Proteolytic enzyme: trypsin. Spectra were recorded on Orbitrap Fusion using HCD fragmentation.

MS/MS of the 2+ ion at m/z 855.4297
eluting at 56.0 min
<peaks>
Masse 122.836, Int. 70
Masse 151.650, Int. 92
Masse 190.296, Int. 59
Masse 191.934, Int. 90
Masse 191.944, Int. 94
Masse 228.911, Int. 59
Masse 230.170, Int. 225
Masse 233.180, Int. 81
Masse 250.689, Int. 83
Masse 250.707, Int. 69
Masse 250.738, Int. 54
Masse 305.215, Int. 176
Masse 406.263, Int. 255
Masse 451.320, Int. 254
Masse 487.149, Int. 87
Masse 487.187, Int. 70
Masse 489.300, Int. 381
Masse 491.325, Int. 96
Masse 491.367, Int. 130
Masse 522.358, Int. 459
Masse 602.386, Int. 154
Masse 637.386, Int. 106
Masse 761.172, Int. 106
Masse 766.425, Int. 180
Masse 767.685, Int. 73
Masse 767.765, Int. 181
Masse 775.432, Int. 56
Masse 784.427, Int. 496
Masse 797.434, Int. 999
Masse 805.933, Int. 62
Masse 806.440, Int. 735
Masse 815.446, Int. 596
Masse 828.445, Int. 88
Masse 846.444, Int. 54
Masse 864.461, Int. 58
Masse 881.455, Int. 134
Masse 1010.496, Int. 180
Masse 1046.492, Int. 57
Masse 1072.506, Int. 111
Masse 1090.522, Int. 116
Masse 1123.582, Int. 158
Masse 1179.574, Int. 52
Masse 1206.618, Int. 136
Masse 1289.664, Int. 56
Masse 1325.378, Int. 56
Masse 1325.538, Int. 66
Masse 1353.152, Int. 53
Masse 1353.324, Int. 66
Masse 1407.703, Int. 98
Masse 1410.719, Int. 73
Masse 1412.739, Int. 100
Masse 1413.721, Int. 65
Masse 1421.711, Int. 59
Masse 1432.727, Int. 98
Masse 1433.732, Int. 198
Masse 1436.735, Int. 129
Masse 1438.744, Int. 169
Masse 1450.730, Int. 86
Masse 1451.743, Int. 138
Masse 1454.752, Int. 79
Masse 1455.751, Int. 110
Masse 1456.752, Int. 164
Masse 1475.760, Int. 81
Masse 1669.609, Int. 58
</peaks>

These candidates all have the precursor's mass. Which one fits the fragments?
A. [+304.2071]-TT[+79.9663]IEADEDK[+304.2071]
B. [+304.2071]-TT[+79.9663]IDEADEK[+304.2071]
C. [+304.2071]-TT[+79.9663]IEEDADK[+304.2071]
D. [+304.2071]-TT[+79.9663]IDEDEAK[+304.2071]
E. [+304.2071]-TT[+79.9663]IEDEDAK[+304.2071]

Candidate E: [+304.2071]-TT[+79.9663]IEDEDAK[+304.2071].

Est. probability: 99%
Annotation: 305.215: intact tag | 406.263: b1 | 451.320: y1 | 489.300: b2-H3PO4 | 522.358: y2 | 602.386: b3-H3PO4 | 637.386: y3 | 766.425: y4 | 806.440: precursor-H3PO4²⁺ | 881.455: y5 | 1010.496: y6 | 1090.522: b7-H3PO4 | 1123.582: y7 | 1206.618: y8-H3PO4